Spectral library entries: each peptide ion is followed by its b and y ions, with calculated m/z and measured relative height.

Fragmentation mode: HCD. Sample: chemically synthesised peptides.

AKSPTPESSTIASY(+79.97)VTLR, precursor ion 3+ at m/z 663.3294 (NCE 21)
175.119 = 8 y1
200.139 = 12 b2
287.171 = 2 b3
288.203 = 7 y2
389.251 = 7 y3
399.703 = 2 b8²⁺
409.694 = 22 y6²⁺
445.213 = 55 y7²⁺
485.272 = 11 b5
488.319 = 14 y4
493.743 = 10 b10²⁺
501.755 = 18 y8²⁺
550.285 = 37 b11²⁺
552.278 = 5 y9²⁺
585.804 = 47 b12²⁺
629.320 = 12 b13²⁺
639.310 = 2 y11²⁺
711.367 = 2 b7
731.349 = 26 y5
750.835 = 9 b14²⁺
752.358 = 28 y13²⁺
798.399 = 5 b8
800.369 = 7 b15²⁺
818.381 = 85 y6
850.893 = 6 b16²⁺
851.408 = 12 y15²⁺
885.431 = 6 b9
889.418 = 100 y7
894.924 = 11 y16²⁺
907.435 = 2 b17²⁺
986.479 = 20 b10
1002.502 = 13 y8
1099.563 = 30 b11
1170.600 = 10 b12

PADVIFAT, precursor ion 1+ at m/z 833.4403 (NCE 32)
169.097 = 7 b2
284.124 = 77 b3
338.171 = 1 y3
383.193 = 100 b4
496.277 = 26 b5
643.345 = 8 b6
714.382 = 3 b7

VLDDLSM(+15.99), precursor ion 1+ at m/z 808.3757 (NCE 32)
166.053 = 39 y1
213.160 = 43 b2
253.085 = 100 y2
328.187 = 30 b3
366.169 = 18 y3
443.214 = 94 b4
481.196 = 4 y4
556.298 = 12 b5
596.223 = 5 y5
643.330 = 7 b6

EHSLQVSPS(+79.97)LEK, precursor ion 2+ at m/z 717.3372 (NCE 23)
147.113 = 31 y1
267.109 = 100 b2
276.155 = 19 y2
354.141 = 29 b3
467.225 = 19 b4
595.283 = 28 b5
653.291 = 59 y5
694.352 = 54 b6
740.323 = 71 y6
781.384 = 49 b7
839.391 = 38 y7
967.450 = 30 y8
1080.534 = 26 y9
1167.566 = 58 y10

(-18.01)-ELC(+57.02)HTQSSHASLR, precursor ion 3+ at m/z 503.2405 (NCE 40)
175.119 = 43 y1
225.123 = 10 b2
288.203 = 5 y2
292.169 = 37 y5²⁺
335.685 = 4 y6²⁺
375.235 = 35 y3
379.201 = 4 y7²⁺
385.154 = 6 b3
443.230 = 3 y8²⁺
446.272 = 100 y4
493.754 = 6 y9²⁺
522.213 = 17 b4
562.284 = 3 y10²⁺
583.331 = 27 y5
623.261 = 15 b5
642.299 = 3 y11²⁺
670.363 = 15 y6
751.319 = 11 b6
757.395 = 27 y7
838.351 = 5 b7
885.454 = 8 y8
925.383 = 3 b8
986.501 = 9 y9

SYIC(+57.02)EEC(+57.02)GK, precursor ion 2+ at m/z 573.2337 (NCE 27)
147.113 = 2 y1
204.134 = 4 y2
251.103 = 58 b2
364.165 = 8 y3
391.644 = 7 y6²⁺
448.186 = 37 y7²⁺
493.208 = 10 y4
524.217 = 1 b4
529.718 = 4 y8²⁺
622.250 = 24 y5
782.281 = 100 y6
895.365 = 79 y7